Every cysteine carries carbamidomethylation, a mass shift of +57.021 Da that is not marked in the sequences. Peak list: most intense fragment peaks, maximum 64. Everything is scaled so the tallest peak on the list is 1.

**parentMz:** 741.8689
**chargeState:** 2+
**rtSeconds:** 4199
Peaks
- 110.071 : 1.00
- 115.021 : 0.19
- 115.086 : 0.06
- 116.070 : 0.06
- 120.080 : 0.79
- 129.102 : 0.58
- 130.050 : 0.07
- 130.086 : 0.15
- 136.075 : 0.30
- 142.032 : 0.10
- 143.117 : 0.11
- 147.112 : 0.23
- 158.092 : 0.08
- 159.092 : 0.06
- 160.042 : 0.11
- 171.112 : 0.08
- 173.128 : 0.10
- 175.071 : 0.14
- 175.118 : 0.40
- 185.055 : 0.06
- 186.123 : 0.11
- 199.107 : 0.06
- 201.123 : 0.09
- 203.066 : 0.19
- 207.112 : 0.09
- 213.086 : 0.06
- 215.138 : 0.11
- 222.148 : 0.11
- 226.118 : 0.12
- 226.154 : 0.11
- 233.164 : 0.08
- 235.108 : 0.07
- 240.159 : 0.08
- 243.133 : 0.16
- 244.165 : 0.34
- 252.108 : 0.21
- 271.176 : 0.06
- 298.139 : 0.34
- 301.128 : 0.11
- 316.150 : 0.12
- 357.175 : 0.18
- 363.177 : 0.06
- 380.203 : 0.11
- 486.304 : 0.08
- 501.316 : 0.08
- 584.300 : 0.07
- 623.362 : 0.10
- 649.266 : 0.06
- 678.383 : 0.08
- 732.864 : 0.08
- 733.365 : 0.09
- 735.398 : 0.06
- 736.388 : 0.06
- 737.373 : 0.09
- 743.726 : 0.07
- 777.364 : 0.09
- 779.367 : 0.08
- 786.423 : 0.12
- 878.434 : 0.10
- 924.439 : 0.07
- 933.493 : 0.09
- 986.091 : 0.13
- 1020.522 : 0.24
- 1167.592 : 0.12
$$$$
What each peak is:
147.11 → y1 +K
244.17 → y2 +P
486.30 → y4 +NK
623.36 → y5 +H
786.42 → y6 +Y
933.49 → y7 +F
1020.52 → y8 +S
1167.59 → y9 +F
584.30 → y9^2
203.07 → b2 +DS
316.15 → b3 +L
129.10 → y1-H2O
130.09 → y1-NH3
226.15 → y2-H2O
185.06 → b2-H2O
298.14 → b3-H2O
175.07 → a2
732.86 → prec-H2O^2
173.13 → int(SL-CO)
201.12 → int(SL)
207.11 → int(FS-CO)
235.11 → int(FS)
252.11 → int(HN)
301.13 → int(YH)
380.20 → int(HNK)
110.07 → Imm-H
120.08 → Imm-F
136.08 → Imm-Y
733.37 → prec-H2O^2+i
Proposed sequence: DSLFSFYHNKPK (99%)
Modified residues: none; Theoretical neutral mass: 1481.7303 Da; Share of listed intensity explained: 64%; Bond coverage: 9 of 11; Protein match: Actin-related protein 5 (ACTR5, Q9H9F9); Precursor neutral mass: 1481.723 Da; Stretches of unproven order: D1-S2, N9-K10

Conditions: The sample analysed here came from Homo sapiens. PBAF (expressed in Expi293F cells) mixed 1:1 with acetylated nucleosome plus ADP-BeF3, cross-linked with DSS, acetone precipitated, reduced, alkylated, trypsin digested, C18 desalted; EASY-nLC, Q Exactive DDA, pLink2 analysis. Sample details: strain: Expi293F; material: purified recombinant PBAF complex bound to acetylated nucleosome; treatment: DSS cross-linking with ADP-BeF3. The peptides come from proteins digested with trypsin. Precursors were fragmented using HCD; instrument: Q Exactive.